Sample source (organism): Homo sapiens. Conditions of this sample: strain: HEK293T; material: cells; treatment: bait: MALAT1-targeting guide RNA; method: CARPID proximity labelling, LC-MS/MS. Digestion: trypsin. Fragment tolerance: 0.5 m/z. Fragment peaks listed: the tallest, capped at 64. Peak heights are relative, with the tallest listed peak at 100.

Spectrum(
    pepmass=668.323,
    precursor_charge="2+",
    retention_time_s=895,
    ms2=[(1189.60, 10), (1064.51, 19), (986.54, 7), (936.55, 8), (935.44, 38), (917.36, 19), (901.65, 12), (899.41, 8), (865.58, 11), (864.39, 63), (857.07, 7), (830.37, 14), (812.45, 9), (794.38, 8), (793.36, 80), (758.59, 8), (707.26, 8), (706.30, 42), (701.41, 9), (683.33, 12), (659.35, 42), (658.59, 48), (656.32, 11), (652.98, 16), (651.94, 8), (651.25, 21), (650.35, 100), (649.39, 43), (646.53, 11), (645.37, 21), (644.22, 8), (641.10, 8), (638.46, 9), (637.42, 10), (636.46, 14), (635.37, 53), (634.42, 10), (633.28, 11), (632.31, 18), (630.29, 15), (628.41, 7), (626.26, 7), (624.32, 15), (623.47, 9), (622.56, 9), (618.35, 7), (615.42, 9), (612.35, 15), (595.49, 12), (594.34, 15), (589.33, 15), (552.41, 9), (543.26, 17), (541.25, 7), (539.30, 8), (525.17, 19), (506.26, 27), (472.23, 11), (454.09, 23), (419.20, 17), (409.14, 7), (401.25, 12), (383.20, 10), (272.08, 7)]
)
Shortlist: {"ASIQ[+0.9840]AASAESSGQK": 0.99}
Modifications: deamidation on Q4 | Elemental formula: C53H90N16O24 | Calculated monoisotopic mass: 1334.6314 Da | Intensity explained: 52% | Residues whose order the peaks leave open: A1-S2, S11-Q13
Fragment ions: 793.36 = y8 | 864.39 = y9 | 635.37 = y6 | 706.30 = y7 | 935.44 = y10 | 506.26 = y5 | 917.36 = b10 | 525.17 = b6-H2O | 1064.51 = y11 | 543.26 = b6 | 419.20 = y4 | 630.29 = b7 | 589.33 = y12^2+ | 612.35 = b7-H2O | 830.37 = b9 | 636.46 = y6 isotope | 683.33 = b8-H2O | 401.25 = b4 | 472.23 = b5 | 865.58 = y9 isotope | 1189.60 = b13 | 383.20 = b4-H2O | 812.45 = b9-H2O | 701.41 = b8 | 899.41 = b10-H2O | 707.26 = y7 isotope | 794.38 = y8 isotope | 936.55 = y10 isotope | 986.54 = b11-H2O | 618.35 = y6-NH3 | 272.08 = b3